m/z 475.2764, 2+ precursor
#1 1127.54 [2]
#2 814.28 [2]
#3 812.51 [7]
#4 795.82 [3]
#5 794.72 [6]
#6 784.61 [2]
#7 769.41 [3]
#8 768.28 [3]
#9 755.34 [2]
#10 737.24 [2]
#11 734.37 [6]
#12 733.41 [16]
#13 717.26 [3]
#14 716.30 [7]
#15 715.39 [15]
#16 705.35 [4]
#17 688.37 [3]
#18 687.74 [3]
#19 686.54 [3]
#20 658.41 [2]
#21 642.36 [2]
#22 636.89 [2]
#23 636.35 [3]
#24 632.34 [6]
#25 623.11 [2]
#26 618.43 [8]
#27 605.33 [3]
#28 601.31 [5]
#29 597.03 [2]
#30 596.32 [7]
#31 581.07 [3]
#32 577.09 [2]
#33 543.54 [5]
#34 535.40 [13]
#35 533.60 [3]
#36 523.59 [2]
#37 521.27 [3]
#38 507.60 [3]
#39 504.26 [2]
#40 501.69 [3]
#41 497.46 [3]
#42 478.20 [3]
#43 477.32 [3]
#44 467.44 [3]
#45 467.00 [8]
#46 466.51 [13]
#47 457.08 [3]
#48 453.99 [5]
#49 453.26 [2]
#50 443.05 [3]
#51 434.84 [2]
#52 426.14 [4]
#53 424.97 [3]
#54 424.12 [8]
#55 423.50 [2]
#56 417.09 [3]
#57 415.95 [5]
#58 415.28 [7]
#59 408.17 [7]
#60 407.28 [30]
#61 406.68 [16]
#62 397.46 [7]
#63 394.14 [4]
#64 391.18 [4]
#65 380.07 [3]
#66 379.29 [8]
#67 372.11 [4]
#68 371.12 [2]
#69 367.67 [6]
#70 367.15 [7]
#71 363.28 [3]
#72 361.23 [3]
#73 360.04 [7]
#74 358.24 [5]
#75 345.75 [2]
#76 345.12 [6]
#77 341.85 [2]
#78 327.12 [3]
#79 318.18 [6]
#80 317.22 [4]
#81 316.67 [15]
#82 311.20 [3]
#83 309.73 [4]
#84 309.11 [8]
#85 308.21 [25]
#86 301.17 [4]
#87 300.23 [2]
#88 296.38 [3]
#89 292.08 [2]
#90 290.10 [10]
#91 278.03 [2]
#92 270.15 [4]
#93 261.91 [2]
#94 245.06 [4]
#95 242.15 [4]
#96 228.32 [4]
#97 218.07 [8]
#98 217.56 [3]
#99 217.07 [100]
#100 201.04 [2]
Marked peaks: y2 +PT = 217.07; y3 +T = 318.18; y4 +P = 415.28; y6 +VK = 642.36; b3 +HGL = 308.21; b4 +V = 407.28; b5 +K = 535.40; b6 +P = 632.34; b6 2+ = 316.67; b7 +T = 733.41; y3-H2O = 300.23; b3-H2O = 290.10; b7-H2O = 715.39; y8 2+ or b8-H2O 2+ = 406.68; precursor-H2O 2+ = 466.51; b4 M+1 = 408.17; b7-H2O M+1 = 716.30; b7 M+1 = 734.37
Best hit: HGLVKPTPT 0.99
Elemental formula: C43H72N12O12
Calculated mass: 948.5393 Da
Precursor error: -1.1 ppm
Explained intensity: 49%
Backbone bonds with an ion: 5 of 8
Precursor neutral mass: 948.538 Da

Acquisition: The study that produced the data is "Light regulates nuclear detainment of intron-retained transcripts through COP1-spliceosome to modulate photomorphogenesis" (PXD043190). The sample originates from Arabidopsis thaliana. The sample: genotype: DCS5 overexpression (YFP tag); treatment: immunoprecipitation bait DCS5 (YFP tag). Digestion enzyme: trypsin. Mass spectrometer Orbitrap Fusion, fragmentation HCD. The fragment scans are low resolution (about ±0.5 m/z).